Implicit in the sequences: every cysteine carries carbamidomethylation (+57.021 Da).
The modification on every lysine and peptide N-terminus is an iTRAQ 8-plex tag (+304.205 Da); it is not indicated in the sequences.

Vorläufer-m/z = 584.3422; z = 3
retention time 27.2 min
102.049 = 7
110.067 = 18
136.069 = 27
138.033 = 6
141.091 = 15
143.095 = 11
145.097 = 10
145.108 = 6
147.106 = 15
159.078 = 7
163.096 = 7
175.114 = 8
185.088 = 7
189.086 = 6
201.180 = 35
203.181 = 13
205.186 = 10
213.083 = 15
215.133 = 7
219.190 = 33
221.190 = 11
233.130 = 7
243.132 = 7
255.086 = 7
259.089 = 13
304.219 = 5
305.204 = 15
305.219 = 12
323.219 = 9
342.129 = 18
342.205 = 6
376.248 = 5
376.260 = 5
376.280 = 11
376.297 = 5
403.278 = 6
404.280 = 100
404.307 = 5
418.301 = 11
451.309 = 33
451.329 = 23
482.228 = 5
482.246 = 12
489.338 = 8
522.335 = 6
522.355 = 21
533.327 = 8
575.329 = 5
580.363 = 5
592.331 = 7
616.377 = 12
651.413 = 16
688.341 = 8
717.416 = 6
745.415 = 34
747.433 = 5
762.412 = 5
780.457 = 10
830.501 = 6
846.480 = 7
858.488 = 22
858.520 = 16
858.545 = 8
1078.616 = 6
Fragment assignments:
y2+ +AK	522.36
b1+ +V	404.28
b4+ +PDE	745.42
b5+ +L	858.49
a1+	376.28
PDE internal	342.13
Possible sequences: {"VPDELLEEAK": 0.90}
Modified residues: only the fixed ones; Molecular formula: C64[13C]14H131N17[15N]2O25; Calculated monoisotopic mass: 1749.9974 Da; Error: +4.2 ppm; Intensity explained: 25%; Bond coverage: 4 of 9

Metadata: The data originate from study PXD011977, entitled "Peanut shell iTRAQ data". Taxon: Arachis hypogaea. The sample: run type: fraction series; material: shell; extract: high-pH reversed-phase peptide fraction; itraq channels: mixed treatment conditions. The protease used was trypsin. Instrument: TripleTOF 5600.